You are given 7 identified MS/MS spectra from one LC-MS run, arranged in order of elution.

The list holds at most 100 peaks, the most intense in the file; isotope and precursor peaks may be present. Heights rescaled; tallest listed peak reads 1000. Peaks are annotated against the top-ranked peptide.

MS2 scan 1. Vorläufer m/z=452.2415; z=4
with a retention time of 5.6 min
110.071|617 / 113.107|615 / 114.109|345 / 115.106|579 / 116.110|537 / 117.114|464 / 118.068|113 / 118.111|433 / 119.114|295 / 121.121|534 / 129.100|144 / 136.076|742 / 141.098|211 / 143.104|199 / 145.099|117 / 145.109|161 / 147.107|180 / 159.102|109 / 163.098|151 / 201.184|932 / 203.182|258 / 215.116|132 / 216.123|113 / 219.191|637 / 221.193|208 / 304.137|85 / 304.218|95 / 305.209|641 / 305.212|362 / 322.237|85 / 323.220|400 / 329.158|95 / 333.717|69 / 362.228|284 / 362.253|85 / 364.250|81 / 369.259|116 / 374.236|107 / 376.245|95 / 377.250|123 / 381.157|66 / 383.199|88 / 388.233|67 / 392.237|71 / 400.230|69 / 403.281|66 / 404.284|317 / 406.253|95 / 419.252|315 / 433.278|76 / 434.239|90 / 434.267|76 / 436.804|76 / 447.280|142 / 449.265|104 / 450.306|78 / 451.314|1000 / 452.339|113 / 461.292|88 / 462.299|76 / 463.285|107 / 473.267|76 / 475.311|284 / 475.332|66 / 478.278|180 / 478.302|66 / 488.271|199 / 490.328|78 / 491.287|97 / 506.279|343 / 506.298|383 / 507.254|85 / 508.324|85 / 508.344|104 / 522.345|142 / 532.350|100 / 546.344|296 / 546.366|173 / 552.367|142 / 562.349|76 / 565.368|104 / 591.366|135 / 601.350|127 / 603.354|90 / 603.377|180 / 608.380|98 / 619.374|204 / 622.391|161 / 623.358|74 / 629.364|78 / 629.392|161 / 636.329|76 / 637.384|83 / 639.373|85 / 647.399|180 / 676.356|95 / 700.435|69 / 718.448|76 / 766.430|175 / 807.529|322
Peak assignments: immonium Y = 136.076; reporter ion = 113.107; reporter ion = 115.106; reporter ion = 116.110; reporter ion = 121.121; reporter ion = 117.114; reporter ion = 118.111; intact tag = 305.212; reporter ion = 114.109; b3 = 506.279; b2 = 419.252; reporter ion = 119.114; b1 = 362.228; b4 = 619.374; b3-H2O = 488.271; y6 = 766.430; y4 = 622.391; b4-H2O = 601.350; y2 = 508.344; y3 = 565.368; y2-H2O = 490.328; a3 = 478.302
Proposed sequence: (itraq8)-GGSISGGGYGSGGGK(itraq8) (very high, 99%)
Theoretical neutral mass: 1804.9529 Da
Source protein: Keratin, type II cytoskeletal 2 epidermal (KRT2, P35908)
Residues whose order the peaks leave open: S5-Y9, G10-S11, G14-K15

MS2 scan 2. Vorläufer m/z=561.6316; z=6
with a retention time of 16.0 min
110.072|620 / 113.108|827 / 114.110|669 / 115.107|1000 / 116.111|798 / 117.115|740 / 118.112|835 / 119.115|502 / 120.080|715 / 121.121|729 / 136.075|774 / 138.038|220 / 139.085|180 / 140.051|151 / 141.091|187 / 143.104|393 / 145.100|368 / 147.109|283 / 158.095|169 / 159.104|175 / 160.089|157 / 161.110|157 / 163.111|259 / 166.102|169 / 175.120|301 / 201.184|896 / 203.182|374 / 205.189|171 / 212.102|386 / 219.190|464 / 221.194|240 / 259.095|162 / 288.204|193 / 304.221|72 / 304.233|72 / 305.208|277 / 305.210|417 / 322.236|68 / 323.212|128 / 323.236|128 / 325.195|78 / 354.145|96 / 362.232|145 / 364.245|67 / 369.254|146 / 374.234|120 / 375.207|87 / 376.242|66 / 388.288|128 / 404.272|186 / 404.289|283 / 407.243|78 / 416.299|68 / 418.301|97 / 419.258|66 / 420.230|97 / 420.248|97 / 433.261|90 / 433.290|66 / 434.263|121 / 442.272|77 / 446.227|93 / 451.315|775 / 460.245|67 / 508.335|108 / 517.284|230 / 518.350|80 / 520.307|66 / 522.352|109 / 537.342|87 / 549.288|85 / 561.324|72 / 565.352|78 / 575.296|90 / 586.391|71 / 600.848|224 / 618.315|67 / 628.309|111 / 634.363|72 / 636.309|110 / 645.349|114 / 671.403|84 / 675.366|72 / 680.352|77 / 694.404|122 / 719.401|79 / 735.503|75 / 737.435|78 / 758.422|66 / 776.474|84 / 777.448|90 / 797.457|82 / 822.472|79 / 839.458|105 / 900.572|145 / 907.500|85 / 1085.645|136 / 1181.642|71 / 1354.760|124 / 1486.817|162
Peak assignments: reporter ion = 115.107; reporter ion = 118.112; reporter ion = 113.108; reporter ion = 116.111; y1 = 451.315; immonium Y = 136.075; reporter ion = 117.115; reporter ion = 121.121; reporter ion = 114.110; reporter ion = 119.115; intact tag = 305.210; b5²⁺ = 600.848; b8 = 1486.817; b1²⁺ = 369.254; b2 = 900.572; b4 = 1085.645; b7-H2O = 1354.760; y3 = 694.404; y4 = 822.472; y2 = 565.352; b2-NH3²⁺ = 442.272
Proposed sequence: (itraq8)-K(itraq8)YGQDATNVGDEGGFAPNIQENK(itraq8) (high, 90%)
Theoretical neutral mass: 3363.7463 Da
Residues whose order the peaks leave open: G3-Q4, A6-N8, V9-I19

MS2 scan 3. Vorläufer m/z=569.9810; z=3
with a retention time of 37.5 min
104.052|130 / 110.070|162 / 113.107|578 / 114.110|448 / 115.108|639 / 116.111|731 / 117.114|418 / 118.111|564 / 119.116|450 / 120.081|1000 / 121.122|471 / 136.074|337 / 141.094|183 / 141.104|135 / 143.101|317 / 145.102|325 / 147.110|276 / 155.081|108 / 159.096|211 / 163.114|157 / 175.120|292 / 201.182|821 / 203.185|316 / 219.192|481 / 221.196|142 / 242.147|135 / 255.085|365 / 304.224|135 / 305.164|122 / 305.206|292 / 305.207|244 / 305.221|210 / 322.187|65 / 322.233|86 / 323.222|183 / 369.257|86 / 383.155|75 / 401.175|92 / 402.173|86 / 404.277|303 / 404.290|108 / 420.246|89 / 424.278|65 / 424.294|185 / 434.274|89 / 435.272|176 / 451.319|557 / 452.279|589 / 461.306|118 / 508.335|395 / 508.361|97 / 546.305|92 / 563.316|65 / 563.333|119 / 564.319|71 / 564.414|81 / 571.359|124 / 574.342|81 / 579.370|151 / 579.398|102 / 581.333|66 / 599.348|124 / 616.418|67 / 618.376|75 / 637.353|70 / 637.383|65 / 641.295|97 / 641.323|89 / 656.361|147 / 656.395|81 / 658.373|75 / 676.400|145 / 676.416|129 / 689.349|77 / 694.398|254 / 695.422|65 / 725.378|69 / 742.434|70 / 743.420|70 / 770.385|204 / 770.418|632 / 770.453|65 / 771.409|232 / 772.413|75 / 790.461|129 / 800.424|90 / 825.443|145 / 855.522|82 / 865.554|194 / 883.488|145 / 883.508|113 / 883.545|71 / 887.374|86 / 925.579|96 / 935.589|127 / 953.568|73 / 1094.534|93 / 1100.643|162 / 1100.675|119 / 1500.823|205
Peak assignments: reporter ion = 116.111; reporter ion = 115.108; b4 = 770.418; b1 = 452.279; reporter ion = 113.107; reporter ion = 118.111; y1 = 451.319; reporter ion = 121.122; reporter ion = 119.116; reporter ion = 114.110; reporter ion = 117.114; y2 = 508.335; y4 = 694.398; y3 = 579.370; b3 = 656.361; y4-H2O = 676.400; y5 = 825.443; immonium M = 104.052; b2 = 599.348; b5 = 883.508; y8-H2O²⁺ = 546.305; b2-H2O = 581.333; a1 = 424.278
Proposed sequence: (itraq8)-FFGNLMDAGK(itraq8) (very high, 99%)
Theoretical neutral mass: 1706.9275 Da
Residues whose order the peaks leave open: none

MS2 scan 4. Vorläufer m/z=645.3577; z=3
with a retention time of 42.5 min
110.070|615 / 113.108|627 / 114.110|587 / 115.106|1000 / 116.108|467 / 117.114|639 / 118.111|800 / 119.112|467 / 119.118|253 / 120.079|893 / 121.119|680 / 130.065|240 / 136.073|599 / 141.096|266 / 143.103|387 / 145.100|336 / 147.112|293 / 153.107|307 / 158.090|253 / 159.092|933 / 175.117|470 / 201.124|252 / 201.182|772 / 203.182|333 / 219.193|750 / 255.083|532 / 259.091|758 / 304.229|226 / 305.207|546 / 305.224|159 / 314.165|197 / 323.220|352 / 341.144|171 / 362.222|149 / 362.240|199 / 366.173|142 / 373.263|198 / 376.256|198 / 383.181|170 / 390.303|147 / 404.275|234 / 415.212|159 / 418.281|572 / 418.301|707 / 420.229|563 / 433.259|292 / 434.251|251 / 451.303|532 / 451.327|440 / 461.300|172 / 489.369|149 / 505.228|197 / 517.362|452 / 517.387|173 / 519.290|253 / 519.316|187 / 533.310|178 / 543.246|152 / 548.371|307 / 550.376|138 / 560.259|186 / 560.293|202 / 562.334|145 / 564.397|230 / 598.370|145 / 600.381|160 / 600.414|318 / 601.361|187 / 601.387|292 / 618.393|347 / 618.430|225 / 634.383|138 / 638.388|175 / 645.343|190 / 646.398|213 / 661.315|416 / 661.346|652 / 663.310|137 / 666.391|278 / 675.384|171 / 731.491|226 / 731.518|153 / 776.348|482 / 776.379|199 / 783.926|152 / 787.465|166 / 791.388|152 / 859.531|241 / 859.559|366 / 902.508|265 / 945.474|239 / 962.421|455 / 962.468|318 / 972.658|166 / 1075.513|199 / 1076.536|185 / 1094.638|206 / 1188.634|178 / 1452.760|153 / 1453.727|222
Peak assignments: reporter ion = 115.106; immonium W = 159.092; reporter ion = 118.111; b1 = 418.301; reporter ion = 121.119; reporter ion = 117.114; reporter ion = 113.108; reporter ion = 114.110; y7 = 776.348; y1 = 175.117; reporter ion = 119.112; reporter ion = 116.108; y8 = 962.421; b2 = 517.362; y6 = 661.315; b5 = 859.559; b3-H2O = 600.414; reporter ion = 119.118; y1-NH3 = 158.090; b4 = 731.491; y9 = 1075.513; b6 = 972.658; y5-NH3 = 543.246; a2 = 489.369; a1 = 390.303
Proposed sequence: (itraq8)-LVTLQIWDTAGQER (very high, 99%)
Theoretical neutral mass: 1933.0576 Da
Residues whose order the peaks leave open: T3-L4, T9-E13

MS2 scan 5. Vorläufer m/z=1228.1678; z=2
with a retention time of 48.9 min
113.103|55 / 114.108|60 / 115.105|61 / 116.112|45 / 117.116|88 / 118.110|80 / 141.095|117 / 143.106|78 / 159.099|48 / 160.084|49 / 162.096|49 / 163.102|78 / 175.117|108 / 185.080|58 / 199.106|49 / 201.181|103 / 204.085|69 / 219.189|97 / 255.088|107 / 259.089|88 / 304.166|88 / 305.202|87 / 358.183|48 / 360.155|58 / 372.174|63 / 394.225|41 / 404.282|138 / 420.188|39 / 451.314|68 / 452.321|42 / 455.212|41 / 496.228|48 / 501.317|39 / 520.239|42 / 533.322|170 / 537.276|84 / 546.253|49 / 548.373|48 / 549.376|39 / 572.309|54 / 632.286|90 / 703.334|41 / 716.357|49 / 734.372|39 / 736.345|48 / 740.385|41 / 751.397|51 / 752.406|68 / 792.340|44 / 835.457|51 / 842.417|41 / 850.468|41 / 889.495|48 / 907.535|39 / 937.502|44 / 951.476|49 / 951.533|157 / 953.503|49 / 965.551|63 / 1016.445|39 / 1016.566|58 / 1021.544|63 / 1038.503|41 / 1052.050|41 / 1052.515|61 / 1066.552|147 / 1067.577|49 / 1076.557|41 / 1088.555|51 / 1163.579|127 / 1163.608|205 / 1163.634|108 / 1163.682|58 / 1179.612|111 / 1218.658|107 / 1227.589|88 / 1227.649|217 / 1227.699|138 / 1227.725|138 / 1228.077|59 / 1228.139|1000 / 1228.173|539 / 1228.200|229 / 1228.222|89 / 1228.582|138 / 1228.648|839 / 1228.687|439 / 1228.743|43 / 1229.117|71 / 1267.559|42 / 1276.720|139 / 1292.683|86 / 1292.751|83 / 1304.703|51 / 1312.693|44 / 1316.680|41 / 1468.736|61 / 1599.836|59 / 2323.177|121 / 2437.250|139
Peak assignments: y11 = 1163.608; b2 = 533.322; y9 = 951.533; b8 = 1066.552; b1 = 404.282; b9 = 1179.612; y1 = 175.117; reporter ion = 117.116; y5 = 537.276; reporter ion = 118.110; y14²⁺ = 752.406; reporter ion = 115.105; reporter ion = 114.108; reporter ion = 113.103; y7 = 751.397; y19-NH3²⁺ = 953.503; reporter ion = 116.112; y5-NH3 = 520.239; y8 = 850.468; internal SAFN = 420.188; y7-NH3 = 734.372
Proposed sequence: (itraq8)-VEGGSAFNIIPDTVTIGGTFR (very high, 99%)
Theoretical neutral mass: 2454.3061 Da
Source protein: IAA-amino acid hydrolase ILR1-like (Ahy_B09g095082, A0A444XCV2)
Residues whose order the peaks leave open: G3-F7, P11-D12, T15-I16, G17-F20

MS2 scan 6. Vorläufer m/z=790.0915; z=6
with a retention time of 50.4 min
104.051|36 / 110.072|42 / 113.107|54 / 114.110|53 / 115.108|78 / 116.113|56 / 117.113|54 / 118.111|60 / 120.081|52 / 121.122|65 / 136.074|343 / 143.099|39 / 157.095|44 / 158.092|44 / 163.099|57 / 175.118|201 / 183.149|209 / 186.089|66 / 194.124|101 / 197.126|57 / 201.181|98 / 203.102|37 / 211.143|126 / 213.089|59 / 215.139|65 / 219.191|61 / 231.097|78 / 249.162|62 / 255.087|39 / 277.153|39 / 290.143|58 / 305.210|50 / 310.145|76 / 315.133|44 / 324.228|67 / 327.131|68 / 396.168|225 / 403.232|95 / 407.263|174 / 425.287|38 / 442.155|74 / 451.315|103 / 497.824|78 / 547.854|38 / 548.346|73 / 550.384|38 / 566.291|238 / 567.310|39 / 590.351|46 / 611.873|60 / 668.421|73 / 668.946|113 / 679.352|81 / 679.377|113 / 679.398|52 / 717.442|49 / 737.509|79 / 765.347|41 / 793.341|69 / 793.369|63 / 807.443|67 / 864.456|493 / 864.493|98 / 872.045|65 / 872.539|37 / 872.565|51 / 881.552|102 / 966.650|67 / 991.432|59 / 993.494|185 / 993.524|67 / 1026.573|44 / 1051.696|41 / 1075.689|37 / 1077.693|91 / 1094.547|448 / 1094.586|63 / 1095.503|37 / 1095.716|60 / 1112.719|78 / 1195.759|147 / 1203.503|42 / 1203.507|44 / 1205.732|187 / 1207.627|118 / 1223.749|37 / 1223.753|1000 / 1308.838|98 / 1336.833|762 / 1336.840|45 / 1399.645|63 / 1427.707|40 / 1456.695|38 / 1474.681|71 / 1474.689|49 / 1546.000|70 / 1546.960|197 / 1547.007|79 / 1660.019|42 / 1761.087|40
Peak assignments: b6 = 1223.753; y7 = 864.456; y9 = 1094.547; immonium Y = 136.074; y4 = 566.291; internal IP-CO = 183.149; y1 = 175.118; b9 = 1546.960; b6-H2O = 1205.732; y8 = 993.494; a6 = 1195.759; internal IP = 211.143; y10 = 1207.627; y5 = 679.377; b3 = 881.552; a7 = 1308.838; y3 = 403.232; b5-H2O = 1077.693; b1 = 737.509; reporter ion = 115.108; b4²⁺ = 497.824; internal TE = 231.097; internal PNDD = 442.155; b5²⁺ = 548.346; internal PND = 327.131; internal IPI = 324.228; y6 = 807.443; reporter ion = 121.122; b11-H2O²⁺ = 872.045; internal IT = 215.139; reporter ion = 118.111; b5 = 1095.716; y2 = 290.143; internal IT-H2O = 197.126; reporter ion = 116.113; reporter ion = 113.107; reporter ion = 117.113; reporter ion = 114.110; intact tag = 305.210; b8²⁺ = 717.442; b7 = 1336.840; y1-NH3 = 158.092; immonium H = 110.072; y12 = 1427.707; b11 = 1761.087; internal YI = 277.153; internal TE-CO = 203.102; immonium M = 104.051
Proposed sequence: (itraq8)-K(itraq8)GSITQIPILTMPNDDITHPTPDLTGYITEGQIYIDR (very high, 99%)
Theoretical neutral mass: 4734.5040 Da
Residues whose order the peaks leave open: G2-S3, L10-T11, M12-T25, G26-Y27

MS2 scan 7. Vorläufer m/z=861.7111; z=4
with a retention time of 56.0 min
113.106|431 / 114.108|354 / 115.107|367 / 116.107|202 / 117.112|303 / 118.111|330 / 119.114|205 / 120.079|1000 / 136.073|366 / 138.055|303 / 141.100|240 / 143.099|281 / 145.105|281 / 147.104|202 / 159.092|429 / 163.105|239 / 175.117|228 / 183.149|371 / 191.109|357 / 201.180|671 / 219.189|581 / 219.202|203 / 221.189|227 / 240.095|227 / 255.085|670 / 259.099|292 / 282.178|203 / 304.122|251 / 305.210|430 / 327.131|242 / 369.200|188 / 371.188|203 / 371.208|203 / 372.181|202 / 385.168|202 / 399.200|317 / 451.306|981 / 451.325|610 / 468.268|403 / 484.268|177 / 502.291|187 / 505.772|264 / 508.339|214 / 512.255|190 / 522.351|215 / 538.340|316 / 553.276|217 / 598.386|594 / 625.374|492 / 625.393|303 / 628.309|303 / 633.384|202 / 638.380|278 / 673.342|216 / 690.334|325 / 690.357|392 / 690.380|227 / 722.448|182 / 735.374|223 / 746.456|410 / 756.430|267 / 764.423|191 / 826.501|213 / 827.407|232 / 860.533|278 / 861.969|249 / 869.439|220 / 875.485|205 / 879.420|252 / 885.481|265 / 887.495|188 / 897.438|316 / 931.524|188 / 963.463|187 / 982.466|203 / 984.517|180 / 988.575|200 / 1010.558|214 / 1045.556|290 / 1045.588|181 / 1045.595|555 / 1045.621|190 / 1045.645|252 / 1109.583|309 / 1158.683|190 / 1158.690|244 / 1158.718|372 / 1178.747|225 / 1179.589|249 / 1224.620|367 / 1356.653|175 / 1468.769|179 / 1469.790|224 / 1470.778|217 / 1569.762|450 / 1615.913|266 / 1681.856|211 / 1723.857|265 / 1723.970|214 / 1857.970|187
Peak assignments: y1 = 451.325; y2 = 598.386; y17²⁺ = 1045.595; reporter ion = 113.106; b1 = 468.268; reporter ion = 115.107; immonium Y = 136.073; reporter ion = 114.108; reporter ion = 118.111; b5 = 897.438; b7 = 1109.583; reporter ion = 117.112; b2 = 628.309; b5-H2O = 879.420; y4 = 826.501; reporter ion = 119.114; reporter ion = 116.107
Proposed sequence: (itraq8)-YC(cam)PTALVNMISNPVNSTVPIAAEVFK(itraq8) (high, 90%)
Theoretical neutral mass: 3442.8454 Da
Source protein: Malate dehydrogenase (Ahy_B03g066347, A0A445A3S6)
Residues whose order the peaks leave open: P3-A5, L6-V7, N8-M9, I10-A22, E23-V24

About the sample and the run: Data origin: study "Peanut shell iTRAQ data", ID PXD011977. Species: Arachis hypogaea. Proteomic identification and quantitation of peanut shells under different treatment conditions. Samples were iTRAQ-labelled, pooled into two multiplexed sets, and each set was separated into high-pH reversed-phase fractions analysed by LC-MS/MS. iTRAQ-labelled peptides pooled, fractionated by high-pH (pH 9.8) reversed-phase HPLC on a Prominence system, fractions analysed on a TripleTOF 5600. Experimental condition: run type: fraction series; material: shell; extract: high-pH reversed-phase peptide fraction; itraq channels: mixed treatment conditions. Proteins were proteolysed with trypsin. Note that the instrument was TripleTOF 5600.